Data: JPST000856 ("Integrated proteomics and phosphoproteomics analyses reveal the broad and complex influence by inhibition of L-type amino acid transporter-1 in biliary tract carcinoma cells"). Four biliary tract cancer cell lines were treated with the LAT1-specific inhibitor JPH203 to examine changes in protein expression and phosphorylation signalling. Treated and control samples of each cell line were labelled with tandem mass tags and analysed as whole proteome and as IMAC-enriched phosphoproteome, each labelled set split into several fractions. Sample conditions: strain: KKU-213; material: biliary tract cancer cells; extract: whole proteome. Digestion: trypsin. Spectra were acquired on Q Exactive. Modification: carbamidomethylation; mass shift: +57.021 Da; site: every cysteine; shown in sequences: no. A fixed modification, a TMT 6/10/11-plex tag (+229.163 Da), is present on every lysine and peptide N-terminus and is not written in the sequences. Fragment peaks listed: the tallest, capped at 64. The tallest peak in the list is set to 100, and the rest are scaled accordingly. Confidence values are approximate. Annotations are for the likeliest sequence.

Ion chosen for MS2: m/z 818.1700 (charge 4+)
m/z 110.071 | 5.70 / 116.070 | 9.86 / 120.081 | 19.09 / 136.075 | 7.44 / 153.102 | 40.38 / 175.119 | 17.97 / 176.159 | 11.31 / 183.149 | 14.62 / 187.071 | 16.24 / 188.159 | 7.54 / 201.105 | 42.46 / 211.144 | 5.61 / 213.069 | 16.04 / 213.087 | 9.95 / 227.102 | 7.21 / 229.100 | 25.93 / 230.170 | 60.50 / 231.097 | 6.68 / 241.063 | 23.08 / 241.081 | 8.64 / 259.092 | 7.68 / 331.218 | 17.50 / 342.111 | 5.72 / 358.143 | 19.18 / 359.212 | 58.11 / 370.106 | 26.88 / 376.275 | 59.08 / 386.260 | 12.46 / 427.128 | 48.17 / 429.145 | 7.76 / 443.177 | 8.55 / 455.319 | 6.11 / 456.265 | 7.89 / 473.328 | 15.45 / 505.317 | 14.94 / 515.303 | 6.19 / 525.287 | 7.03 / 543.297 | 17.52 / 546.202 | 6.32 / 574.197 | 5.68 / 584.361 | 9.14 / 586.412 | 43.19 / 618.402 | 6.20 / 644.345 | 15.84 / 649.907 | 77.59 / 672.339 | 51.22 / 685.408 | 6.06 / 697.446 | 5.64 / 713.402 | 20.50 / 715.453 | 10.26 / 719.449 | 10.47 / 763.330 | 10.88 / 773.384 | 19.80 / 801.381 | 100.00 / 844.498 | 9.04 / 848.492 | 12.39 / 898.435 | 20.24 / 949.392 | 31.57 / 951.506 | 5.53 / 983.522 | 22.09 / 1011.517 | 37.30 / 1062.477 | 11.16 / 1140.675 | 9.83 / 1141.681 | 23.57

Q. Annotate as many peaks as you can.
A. PL-CO internal 183.149; PM-CO internal 201.105; PL internal 211.144; DP internal 213.087; EP internal 227.102; PM internal 229.100; intact tag 230.170; ET internal 231.097; EE-H2O internal 241.081; EE internal 259.092; a1 331.218; PME internal 358.143; b1 359.212; y1 376.275; PSEE internal 443.177; PK internal 455.319; b2 456.265; a3 515.303; b3-H2O 525.287; b3 543.297; PKE internal 584.361; y3 586.412; a4 644.345; y7(2+) 649.907; b4 672.339; y4-H2O 697.446; PKEE internal 713.402; y4 715.453; a5 773.384; b5 801.381; y5 844.498; b6 898.435; y12(2+) 951.506; a7 983.522; b7 1011.517

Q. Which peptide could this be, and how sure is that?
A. EPSEEPLPMETEEEDPKEEPIK
ID confidence: 99%
Runners-up: none

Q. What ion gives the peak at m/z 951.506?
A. The ion y12(2+) accounts for m/z 951.506: the last 12 residues (TEEEDPKEEPIK), charge 2+.

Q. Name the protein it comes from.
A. Transcription elongation regulator 1 (TCERG1, O14776), residues 479 to 500.